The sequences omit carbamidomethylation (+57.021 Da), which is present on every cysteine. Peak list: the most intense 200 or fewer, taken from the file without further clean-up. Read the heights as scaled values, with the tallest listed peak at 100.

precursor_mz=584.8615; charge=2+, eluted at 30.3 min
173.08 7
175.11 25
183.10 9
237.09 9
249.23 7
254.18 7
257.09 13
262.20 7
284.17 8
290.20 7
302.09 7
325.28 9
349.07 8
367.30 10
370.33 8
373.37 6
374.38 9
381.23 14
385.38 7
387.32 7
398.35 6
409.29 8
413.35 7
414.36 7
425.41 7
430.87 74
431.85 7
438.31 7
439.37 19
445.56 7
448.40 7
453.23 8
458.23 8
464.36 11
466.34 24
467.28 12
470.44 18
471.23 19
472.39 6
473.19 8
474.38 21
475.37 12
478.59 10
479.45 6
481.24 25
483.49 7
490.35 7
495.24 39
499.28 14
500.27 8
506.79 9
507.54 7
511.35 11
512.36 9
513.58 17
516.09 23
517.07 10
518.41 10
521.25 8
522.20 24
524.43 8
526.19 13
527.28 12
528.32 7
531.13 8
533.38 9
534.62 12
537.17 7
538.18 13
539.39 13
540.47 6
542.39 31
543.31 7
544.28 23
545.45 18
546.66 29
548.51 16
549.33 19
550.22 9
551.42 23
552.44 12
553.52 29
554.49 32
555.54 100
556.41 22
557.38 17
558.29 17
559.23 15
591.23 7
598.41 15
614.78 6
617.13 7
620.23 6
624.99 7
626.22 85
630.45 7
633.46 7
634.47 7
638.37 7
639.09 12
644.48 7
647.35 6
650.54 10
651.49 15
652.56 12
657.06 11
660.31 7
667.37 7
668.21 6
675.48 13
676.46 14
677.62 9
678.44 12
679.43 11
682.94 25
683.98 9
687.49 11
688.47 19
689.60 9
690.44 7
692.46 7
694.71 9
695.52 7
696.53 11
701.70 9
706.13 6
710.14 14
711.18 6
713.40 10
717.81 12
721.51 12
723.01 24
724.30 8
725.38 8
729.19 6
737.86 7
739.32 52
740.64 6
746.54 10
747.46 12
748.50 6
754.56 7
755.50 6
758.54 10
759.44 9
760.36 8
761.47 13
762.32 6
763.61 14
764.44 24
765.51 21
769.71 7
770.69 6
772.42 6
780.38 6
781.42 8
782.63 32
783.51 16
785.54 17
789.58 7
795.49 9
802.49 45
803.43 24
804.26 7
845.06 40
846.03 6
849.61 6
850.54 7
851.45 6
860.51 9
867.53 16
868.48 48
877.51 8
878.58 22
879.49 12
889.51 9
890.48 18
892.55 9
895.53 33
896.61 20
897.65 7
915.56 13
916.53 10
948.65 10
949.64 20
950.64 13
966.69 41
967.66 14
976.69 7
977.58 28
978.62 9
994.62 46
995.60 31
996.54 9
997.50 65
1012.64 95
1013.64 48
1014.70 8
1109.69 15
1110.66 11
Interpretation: RPLNITSLVR (0.50); alternatively RPINITSLVR (0.50)
Neutral mass: 1167.708 Da
Labelled peaks for the first candidate:
1012.64: y9
1013.64: y9 isotope
994.62: b9
802.49: y7
895.53: b8
995.60: b9 isotope
977.58: b9-NH3
481.24: b4
175.11: y1
764.44: b7-H2O
803.43: y7 isotope
474.38: y4
896.61: b8 isotope
688.47: y6
915.56: y8
678.44: b6-NH3
464.36: b4-NH3
367.30: b3
978.62: b9-NH3 isotope
237.09: b2-NH3
689.60: y6 isotope
877.51: b8-H2O
387.32: y3
976.69: b9-H2O
254.18: b2

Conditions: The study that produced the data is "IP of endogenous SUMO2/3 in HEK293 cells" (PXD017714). Sample from Homo sapiens. Recorded for this sample: strain: HEK293 Flp-In T-REx; material: cells; genotype: tetracycline-inducible BirA*-glucocorticoid receptor (wild type GR); treatment: vehicle (ethanol); time: 2 h; temperature: heat shock 43 °C; extract: SUMO2/3 immunoprecipitation. Proteins were cut into peptides with trypsin. The instrument in this experiment was LTQ Orbitrap Elite; ions were fragmented by CID. MS2 resolution: low (0.5 m/z tolerance).